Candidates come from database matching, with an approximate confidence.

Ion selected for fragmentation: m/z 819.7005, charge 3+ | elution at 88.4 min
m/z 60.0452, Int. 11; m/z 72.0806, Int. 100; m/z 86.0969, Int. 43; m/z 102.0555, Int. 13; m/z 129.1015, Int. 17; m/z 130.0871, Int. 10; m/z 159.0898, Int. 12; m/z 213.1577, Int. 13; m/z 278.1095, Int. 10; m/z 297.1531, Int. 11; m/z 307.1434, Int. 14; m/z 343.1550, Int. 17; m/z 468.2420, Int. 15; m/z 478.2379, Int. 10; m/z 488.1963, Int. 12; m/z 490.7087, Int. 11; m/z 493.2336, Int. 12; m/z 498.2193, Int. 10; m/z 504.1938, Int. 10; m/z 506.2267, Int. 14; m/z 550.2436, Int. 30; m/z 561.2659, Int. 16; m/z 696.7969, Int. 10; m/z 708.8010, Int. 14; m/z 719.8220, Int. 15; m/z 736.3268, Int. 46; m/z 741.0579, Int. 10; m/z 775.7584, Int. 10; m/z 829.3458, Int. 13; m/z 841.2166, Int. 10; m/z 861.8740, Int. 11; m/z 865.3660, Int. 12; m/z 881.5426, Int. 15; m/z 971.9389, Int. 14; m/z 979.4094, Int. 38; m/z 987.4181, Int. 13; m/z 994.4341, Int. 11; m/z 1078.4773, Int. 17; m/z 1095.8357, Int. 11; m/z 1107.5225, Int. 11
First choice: IDNYMVQQ[Deamidated]LDGTVNEWGWC[Carbamidomethyl]K
P(correct): 40%
Alternative assignments: IDNYMVQ[Deamidated]QLDGTVNEWGWC[Carbamidomethyl]K - 35%; IDNYMVQQLDGTVNEWGWC[Carbamidomethyl]K selected as M+1 - 10%
From protein: phosphopyruvate hydratase (L484_001983, W9R689)
Position in protein: 89-108
Fragment assignments, taking the likeliest candidate:
  307.1434 y2
  550.2436 y4
  865.3660 y6
  979.4094 y7
  1078.4773 y8
  506.2267 b4
  736.3268 b6
  129.1015 y1-18
  130.0871 y1-17
  72.0806 immonium V
  86.0969 immonium L/I
  102.0555 immonium E
  159.0898 immonium W

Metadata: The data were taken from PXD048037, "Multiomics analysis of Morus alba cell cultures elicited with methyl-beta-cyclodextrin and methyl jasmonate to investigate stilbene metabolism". The specimen is from Morus alba. Sample details: material: suspension culture cells; extract: total protein, phenol extraction, tryptic digest; treatment: control (unelicited); time: 72 h. The proteins had been digested by trypsin. The mass spectrometer used was 6550 iFunnel Q-TOF LC/MS, with CID as the fragmentation method.